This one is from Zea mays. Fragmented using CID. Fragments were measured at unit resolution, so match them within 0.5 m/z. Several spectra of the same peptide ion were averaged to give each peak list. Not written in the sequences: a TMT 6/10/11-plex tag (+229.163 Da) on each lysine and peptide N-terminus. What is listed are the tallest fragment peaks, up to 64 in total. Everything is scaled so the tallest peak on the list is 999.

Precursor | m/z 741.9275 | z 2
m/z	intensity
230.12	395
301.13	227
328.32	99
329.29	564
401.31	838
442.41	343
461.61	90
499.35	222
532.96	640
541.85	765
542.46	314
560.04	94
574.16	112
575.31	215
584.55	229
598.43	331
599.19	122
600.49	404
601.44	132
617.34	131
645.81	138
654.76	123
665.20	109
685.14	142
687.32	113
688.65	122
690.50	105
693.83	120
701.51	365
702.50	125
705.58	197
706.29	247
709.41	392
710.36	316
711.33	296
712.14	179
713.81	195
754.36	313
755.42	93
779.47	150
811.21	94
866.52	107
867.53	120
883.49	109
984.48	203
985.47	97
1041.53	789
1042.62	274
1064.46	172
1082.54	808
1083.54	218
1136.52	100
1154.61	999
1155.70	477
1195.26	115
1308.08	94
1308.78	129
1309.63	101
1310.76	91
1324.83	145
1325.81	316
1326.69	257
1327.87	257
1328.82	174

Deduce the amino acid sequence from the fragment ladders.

A precursor at m/z 741.9275 with charge 2+ means a neutral mass of 1481.840 Da.

In the y series, reading runs from the C-terminus and begins at water plus a proton (19.018):
y? 401.31: +382.29 = an unassigned stretch
y? 617.34: +216.03 = a gap (could be C + L/I, or D + T, or E + S, in either order)
y? 754.36: +137.02 = H
y? 883.49: +129.13 = E
y? 984.48: +100.99 = T
y? 1041.53: +57.05 = G
y? 1154.61: +113.08 = L/I
From the final y ion to the full peptide (MH+): 328.24 = V with the terminal +229.16

b series (read from the N-terminus; start 1.007, a proton):
b1 329.29: +328.28 = V with the terminal +229.16
b3 499.35: +170.06 = a gap (could be A + V, or G + L/I, in either order)
b4 600.49: +101.14 = T
b6 866.52: +266.03 = a gap (could be C + Y, or E + H, in either order)
b8 1082.54: +216.02 = a gap (could be C + L/I, or D + T, or E + S, in either order)
b10 1308.78: +226.24 = a gap (could be E + P, or L/I + L/I, in either order)
The whole peptide (MH+ - H2O) lies 156.06 above the last b ion, matching R

The steps fix VLGTEH[216.02][226.24]R, where a mass stands for residues that they leave open. L stands for leucine or isoleucine, which have the same mass.

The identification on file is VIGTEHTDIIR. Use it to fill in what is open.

216.02: TD, 216.075 by calculation
226.24: II, 226.168 by calculation
The whole peptide comes to 1481.840 Da, against 1481.840 measured.

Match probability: 99%
Peak labels:
b1	329.29
y3	401.31
b2 or y7²⁺	442.41
b3	499.35
b8²⁺	541.85
b9²⁺	598.43
b4	600.49
b4 isotope	601.44
y5	617.34
y6	754.36
y6 isotope	755.42
b6	866.52
y7	883.49
y8	984.48
y8 isotope	985.47
y9	1041.53
y9 isotope	1042.62
b8	1082.54
b8 isotope	1083.54
y10	1154.61
y10 isotope	1155.70
b10	1308.78
b10 isotope	1309.63